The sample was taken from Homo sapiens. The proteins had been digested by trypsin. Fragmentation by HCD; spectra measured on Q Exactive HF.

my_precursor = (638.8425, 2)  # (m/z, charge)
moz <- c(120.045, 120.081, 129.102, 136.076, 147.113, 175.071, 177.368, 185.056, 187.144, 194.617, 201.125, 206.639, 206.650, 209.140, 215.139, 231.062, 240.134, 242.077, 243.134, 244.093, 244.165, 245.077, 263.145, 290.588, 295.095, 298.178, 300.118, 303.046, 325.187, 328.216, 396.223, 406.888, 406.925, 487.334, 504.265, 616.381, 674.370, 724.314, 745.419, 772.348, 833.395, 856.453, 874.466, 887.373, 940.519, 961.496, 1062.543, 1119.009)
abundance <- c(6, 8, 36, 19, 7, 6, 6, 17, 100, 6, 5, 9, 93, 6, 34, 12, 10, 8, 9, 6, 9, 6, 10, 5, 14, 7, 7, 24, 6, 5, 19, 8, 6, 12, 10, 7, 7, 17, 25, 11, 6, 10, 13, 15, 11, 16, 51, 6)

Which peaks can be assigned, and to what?
147.113: y1 +K; 487.334: y4 +ARL; 616.381: y5 +E; 745.419: y6 +E; 874.466: y7 +E; 961.496: y8 +S; 1062.543: y9 +T; 215.139: b2 +TL; 129.102: y1-H2O; 856.453: y7-H2O; 298.178: b3-H2O; 187.144: a2

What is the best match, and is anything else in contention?
* TLTSEEEARLK, 99%

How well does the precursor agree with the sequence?
The calculated m/z is 638.8408, so the error is +2.7 ppm.

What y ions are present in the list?
y1, y4, y5, y6, y7, y8 and y9.

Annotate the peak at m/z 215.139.
The peak at m/z 215.139 is the ion b2, which here means the first 2 residues (TL), charge 1+.